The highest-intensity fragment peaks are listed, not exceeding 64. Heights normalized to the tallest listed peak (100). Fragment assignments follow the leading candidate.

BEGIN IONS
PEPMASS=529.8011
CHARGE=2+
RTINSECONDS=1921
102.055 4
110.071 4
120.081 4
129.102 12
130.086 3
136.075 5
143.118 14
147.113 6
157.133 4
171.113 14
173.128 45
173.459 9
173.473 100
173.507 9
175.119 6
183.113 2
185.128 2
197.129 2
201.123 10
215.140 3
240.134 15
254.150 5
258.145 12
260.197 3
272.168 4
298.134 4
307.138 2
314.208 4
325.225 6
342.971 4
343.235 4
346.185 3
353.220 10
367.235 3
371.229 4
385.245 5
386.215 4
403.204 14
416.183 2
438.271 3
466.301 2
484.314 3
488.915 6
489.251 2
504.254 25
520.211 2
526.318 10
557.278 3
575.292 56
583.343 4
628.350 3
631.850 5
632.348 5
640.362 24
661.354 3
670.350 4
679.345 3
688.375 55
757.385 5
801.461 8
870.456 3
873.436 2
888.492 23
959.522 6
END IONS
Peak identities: 575.292 = y6+ | 688.375 = y7+ | 173.128 = int(SI-CO) | 504.254 = y5+ | 888.492 = y9+ | 240.134 = b3-H2O+ | 143.118 = a2+ | 171.113 = b2+ | 403.204 = y4+ | 258.145 = b3+ | 201.123 = int(SI) | 353.220 = b4-H2O+ | 801.461 = y8+ | 959.522 = y10+ | 175.119 = y1+ | 385.245 = int(ASIL) | 343.235 = a4+ | 371.229 = b4+ | 157.133 = int(LA-CO) | 314.208 = int(SIL) | 346.185 = y3+ | 484.314 = b5+ | 557.278 = y6-H2O+ | 183.113 = int(SI-H2O) | 466.301 = b5-H2O+ | 185.128 = int(LA)
First choice: VASILATGGNR, 0.99
Modified residues: none
Elemental formula: C44H79N15O15
Theoretical neutral mass: 1057.5880 Da
Explained intensity: 55%
Backbone bonds with an ion: 9 of 10
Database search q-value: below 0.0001
Source protein: Growth hormone inducible transmembrane protein (GHITM, A0A8D1XT50)
Taxon: Sus scrofa
Observed mass: 1057.588 Da
Residues the ladder does not order: G9-N10

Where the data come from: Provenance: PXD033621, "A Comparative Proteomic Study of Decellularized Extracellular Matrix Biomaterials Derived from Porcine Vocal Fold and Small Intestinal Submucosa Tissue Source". The sample was sourced from Sus scrofa. Experimental condition: material: vocal fold; treatment: decellularized. Protein digestion was performed with trypsin. The data come from Orbitrap Fusion.